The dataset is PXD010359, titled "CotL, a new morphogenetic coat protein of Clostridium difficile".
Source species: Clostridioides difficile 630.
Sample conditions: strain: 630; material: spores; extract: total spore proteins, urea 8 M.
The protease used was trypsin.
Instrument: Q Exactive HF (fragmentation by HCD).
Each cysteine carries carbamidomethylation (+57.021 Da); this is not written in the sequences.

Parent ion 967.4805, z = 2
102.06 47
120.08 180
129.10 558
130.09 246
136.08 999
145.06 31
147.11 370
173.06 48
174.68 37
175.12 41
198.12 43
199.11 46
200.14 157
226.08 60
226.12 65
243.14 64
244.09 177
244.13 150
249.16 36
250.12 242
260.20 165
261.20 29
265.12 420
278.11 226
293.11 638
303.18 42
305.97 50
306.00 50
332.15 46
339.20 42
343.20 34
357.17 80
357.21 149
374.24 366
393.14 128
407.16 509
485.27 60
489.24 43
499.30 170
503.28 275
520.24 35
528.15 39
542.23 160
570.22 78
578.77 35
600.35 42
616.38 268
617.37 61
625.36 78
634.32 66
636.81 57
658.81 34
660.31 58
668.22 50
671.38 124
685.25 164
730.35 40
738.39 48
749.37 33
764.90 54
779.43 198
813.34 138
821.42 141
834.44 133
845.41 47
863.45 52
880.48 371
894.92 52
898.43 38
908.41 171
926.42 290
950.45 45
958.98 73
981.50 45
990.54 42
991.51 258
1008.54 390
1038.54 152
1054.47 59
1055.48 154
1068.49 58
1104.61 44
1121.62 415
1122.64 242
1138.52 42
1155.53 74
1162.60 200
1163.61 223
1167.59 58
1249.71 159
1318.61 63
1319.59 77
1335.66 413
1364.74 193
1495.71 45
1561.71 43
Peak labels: 147.11 [y(1)+], 260.20 [y(2)+], 374.24 [y(3)+], 503.28 [y(4)+], 616.38 [y(5)+], 779.43 [y(6)+], 880.48 [y(7)+], 1008.54 [y(8)+], 1121.62 [y(9)+], 1249.71 [y(10)+], 625.36 [y(10)++], 1364.74 [y(11)+], 821.42 [y(13)++], 293.11 [b(2)+], 407.16 [b(3)+], 570.22 [b(4)+], 685.25 [b(5)+], 813.34 [b(6)+], 926.42 [b(7)+], 1054.47 [b(8)+], 1155.53 [b(9)+], 1318.61 [b(10)+], 129.10 [y(1)-H2O+], 130.09 [y(1)-NH3+], 357.21 [y(3)-NH3+], 485.27 [y(4)-H2O+], 863.45 [y(7)-NH3+], 990.54 [y(8)-H2O+], 991.51 [y(8)-NH3+], 1104.61 [y(9)-NH3+], 668.22 [b(5)-NH3+], 908.41 [b(7)-H2O+], 1138.52 [b(9)-NH3+], 265.12 [a(2)+], 542.23 [a(4)+], 898.43 [a(7)+], 958.98 [precursor-NH3++], 226.08 [int. EN-H2O], 243.14 [int. LE], 244.09 [int. EN], 244.13 [int. DK], 250.12 [int. NY-CO], 278.11 [int. NY], 343.20 [int. IQT], 393.14 [int. NYD], 520.24 [int. YLEN], 102.06 [immonium E], 136.08 [immonium Y]
Proposed peptide: YENYDKIQTYLENIK (confidence 99%)
Modified residues: none; Elemental formula: C88H132N20O29; Monoisotopic mass: 1932.9469 Da; Precursor mass error: -0.2 ppm; Intensity explained: 72%; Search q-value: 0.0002; Protein match: endopeptidase La (CD630_05640, Q189A7); Organism: Clostridioides difficile; Measured neutral mass: 1932.946 Da